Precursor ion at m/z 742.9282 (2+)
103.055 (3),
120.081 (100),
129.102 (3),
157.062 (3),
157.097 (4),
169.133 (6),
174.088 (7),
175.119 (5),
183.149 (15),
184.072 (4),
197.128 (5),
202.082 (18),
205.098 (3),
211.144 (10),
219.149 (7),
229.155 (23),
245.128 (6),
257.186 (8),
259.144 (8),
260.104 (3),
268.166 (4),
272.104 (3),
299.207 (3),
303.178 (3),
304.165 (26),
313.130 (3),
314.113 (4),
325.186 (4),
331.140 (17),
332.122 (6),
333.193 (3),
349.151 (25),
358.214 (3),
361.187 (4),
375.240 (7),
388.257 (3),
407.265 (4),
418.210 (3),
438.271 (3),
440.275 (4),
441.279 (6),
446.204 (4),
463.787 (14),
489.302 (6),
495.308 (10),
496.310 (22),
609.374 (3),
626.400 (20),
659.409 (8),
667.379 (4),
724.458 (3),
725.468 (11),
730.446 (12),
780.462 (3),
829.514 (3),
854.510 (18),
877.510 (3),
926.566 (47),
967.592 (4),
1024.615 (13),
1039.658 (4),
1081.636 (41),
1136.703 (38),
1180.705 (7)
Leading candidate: NSFPLPVAGITGALK (almost certain, 99%)
Modifications: none
Molecular formula: C69H113N17O19
Calculated monoisotopic mass: 1483.8399 Da
Intensity explained: 57%
Bond coverage: 9 of 14
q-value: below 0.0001
Species: Myxococcus xanthus
Precursor neutral mass: 1483.842 Da
Annotation:
103.055 (3) none,
120.081 (100) imm F,
129.102 (3) y1-H2O+,
157.062 (3) none,
157.097 (4) none,
169.133 (6) internal PV-CO,
174.088 (7) a2+,
175.119 (5) none,
183.149 (15) internal PL-CO,
184.072 (4) b2-H2O+,
197.128 (5) internal PV,
202.082 (18) b2+,
205.098 (3) none,
211.144 (10) internal PL,
219.149 (7) none,
229.155 (23) none,
245.128 (6) internal FP,
257.186 (8) none,
259.144 (8) none,
260.104 (3) none,
268.166 (4) internal PVA,
272.104 (3) none,
299.207 (3) none,
303.178 (3) none,
304.165 (26) none,
313.130 (3) none,
314.113 (4) none,
325.186 (4) internal PVAG,
331.140 (17) b3-H2O+,
332.122 (6) b3-NH3+,
333.193 (3) none,
349.151 (25) b3+,
358.214 (3) internal FPL,
361.187 (4) none,
375.240 (7) none,
388.257 (3) y4+,
407.265 (4) internal PLPV,
418.210 (3) a4+,
438.271 (3) internal PVAGI,
440.275 (4) none,
441.279 (6) none,
446.204 (4) b4+,
463.787 (14) y10++,
489.302 (6) y5+,
495.308 (10) none,
496.310 (22) none,
609.374 (3) none,
626.400 (20) none,
659.409 (8) y7+,
667.379 (4) none,
724.458 (3) none,
725.468 (11) none,
730.446 (12) y8+,
780.462 (3) none,
829.514 (3) y9+,
854.510 (18) none,
877.510 (3) none,
926.566 (47) y10+,
967.592 (4) none,
1024.615 (13) none,
1039.658 (4) y11+,
1081.636 (41) none,
1136.703 (38) y12+,
1180.705 (7) none
Further peaks fit a co-eluting peptide: VGFVGGIEVPLIQR (2+), giving b2+ 157.097, y1+ 175.119, y2+ 303.178, b3+ 304.165, y5+ 626.400, y6+ 725.468, y7+ 854.510, y8+ 967.592, y9+ 1024.615, y10+ 1081.636, y11+ 1180.705

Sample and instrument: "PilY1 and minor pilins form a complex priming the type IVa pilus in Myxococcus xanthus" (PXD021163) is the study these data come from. Species of origin: Myxococcus xanthus DK 1622. Enzyme used for proteolysis: trypsin. MS instrument: Q Exactive.